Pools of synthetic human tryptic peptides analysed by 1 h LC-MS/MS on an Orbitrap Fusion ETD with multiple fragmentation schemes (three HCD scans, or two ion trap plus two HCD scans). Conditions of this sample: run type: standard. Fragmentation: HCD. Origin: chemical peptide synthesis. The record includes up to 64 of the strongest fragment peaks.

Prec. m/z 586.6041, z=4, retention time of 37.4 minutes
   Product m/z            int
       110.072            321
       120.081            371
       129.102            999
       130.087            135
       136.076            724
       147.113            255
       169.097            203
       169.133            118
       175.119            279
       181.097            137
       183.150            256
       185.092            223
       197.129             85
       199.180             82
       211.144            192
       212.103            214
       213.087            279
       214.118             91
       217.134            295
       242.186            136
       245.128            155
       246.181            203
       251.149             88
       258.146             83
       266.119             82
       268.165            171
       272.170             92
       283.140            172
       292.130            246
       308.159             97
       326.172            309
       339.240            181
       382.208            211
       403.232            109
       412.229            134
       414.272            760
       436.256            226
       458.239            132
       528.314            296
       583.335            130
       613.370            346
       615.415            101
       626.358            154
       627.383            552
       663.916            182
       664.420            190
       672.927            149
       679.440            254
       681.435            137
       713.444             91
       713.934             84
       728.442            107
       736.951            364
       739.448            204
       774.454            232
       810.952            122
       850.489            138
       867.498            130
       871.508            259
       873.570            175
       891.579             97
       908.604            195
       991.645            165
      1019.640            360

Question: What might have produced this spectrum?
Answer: DPLKPLKIRPVSQPFVNPAVK (99%)

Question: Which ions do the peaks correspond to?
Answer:
* 120.08 = F immonium
* 129.10 = y1-H2O
* 130.09 = y1-NH3
* 147.11 = y1
* 185.09 = a2
* 213.09 = b2
* 246.18 = y2
* 268.17 = PAV internal
* 283.14 = NPA internal
* 308.16 = b3-H2O
* 326.17 = b3
* 339.24 = PLK internal
* 382.21 = VNPA internal
* 414.27 = y4
* 436.26 = y8^2
* 458.24 = PFVN internal
* 528.31 = y5
* 627.38 = y6
* 663.92 = b12-H2O^2
* 664.42 = b12-H2O^2 iso1
* 672.93 = b12^2
* 728.44 = b13-NH3^2
* 736.95 = b13^2
* 774.45 = y7
* 871.51 = y8

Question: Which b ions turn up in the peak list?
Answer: b2, b3, b12 and b13.

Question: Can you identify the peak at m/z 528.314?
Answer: Identity of m/z 528.314: y5 - the last 5 residues (NPAVK), charge 1+.